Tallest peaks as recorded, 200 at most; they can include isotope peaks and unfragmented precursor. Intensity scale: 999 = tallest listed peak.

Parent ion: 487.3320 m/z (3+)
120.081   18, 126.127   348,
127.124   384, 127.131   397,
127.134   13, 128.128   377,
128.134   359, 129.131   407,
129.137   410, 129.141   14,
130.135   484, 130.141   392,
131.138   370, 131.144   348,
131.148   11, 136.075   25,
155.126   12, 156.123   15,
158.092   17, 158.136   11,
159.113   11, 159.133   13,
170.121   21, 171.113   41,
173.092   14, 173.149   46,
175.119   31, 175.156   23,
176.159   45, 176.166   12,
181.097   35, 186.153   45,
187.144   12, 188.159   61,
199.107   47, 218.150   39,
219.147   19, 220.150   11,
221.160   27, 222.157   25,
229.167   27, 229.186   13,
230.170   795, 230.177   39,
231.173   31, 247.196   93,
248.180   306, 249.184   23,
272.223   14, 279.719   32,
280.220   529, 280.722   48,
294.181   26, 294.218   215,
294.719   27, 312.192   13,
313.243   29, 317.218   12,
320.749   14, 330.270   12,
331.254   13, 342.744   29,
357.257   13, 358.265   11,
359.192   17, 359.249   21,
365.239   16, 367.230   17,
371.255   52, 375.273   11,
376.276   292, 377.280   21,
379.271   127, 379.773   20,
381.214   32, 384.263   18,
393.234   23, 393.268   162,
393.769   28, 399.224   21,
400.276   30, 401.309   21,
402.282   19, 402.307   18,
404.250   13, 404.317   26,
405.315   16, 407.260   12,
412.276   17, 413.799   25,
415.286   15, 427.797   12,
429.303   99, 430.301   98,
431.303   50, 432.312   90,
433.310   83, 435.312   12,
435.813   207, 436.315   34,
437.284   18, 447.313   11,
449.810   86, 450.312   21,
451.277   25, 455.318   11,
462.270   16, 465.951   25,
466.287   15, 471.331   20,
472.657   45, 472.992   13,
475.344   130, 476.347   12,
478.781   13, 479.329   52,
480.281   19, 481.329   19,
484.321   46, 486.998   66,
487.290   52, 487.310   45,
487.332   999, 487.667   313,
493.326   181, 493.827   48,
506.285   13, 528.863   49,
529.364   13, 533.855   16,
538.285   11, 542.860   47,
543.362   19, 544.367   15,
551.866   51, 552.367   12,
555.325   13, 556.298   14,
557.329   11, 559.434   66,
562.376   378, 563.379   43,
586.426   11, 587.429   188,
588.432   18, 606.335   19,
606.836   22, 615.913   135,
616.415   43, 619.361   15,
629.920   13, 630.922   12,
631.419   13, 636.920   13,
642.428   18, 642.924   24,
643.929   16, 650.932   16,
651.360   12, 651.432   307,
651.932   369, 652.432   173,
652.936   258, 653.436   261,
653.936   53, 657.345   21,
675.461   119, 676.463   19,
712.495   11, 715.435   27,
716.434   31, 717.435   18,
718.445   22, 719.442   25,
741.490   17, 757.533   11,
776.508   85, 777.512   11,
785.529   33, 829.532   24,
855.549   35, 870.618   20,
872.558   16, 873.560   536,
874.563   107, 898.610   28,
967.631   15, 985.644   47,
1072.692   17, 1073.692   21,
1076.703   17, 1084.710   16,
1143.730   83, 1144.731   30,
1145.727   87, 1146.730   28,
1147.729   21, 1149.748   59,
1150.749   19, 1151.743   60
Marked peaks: 126.127: tag reporter | 127.124: tag reporter | 127.131: tag reporter | 127.134: tag reporter | 128.128: tag reporter | 128.134: tag reporter | 129.131: tag reporter | 129.137: tag reporter | 129.141: tag reporter | 130.135: tag reporter | 130.141: tag reporter | 131.138: tag reporter | 131.144: tag reporter | 131.148: tag reporter | 230.170: tag ion | 231.173: tag ion M+1 | 294.181: int. PTI-H2O | 294.218: b1++ | 294.719: b1++ M+1 | 312.192: int. PTI | 342.744: b2++ | 358.265: y1-H2O | 359.249: y1-NH3 | 376.276: y1 | 377.280: y1 M+1 | 384.263: b3-H2O++ | 393.268: b3++ | 393.769: b3++ M+1 | 399.224: int. PTIS | 437.284: y6++ | 449.810: b4++ | 450.312: b4++ M+1 | 475.344: y2 | 476.347: y2 M+1 | 481.329: parent-H2O+++ | 484.321: b5-H2O++ | 487.332: parent+++ | 487.667: parent+++ M+1 | 493.326: b5++ | 493.827: b5++ M+1 | 533.855: b6-H2O++ | 542.860: b6++ | 543.362: b6++ M+1 | 544.367: y3-H2O | 559.434: a1 | 562.376: y3 | 563.379: y3 M+1 | 587.429: b1 | 588.432: b1 M+1 | 675.461: y4 | 676.463: y4 M+1 | 757.533: a3 | 776.508: y5 | 777.512: y5 M+1 | 785.529: b3 | 855.549: y6-H2O | 870.618: a4 | 873.560: y6 | 874.563: y6 M+1 | 898.610: b4 | 967.631: b5-H2O | 985.644: b5 | 1084.710: b6
Potential peptides:
* (tmt)-K(tmt)PTISVK(tmt) (0.99)
Molecular formula: C59[13C]12H125N12[15N]3O16
Precursor error: -0.0 ppm
From protein: ATP-binding cassette sub-family A member 2 (Abca2, Q9ESR9)
Residues: 46-52
Neutral mass: 1458.974 Da

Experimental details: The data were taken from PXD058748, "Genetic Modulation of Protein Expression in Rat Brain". Sample: Rattus norvegicus. Experimental condition: material: whole brain. Digestion protease: trypsin. Measured on Orbitrap Fusion (HCD).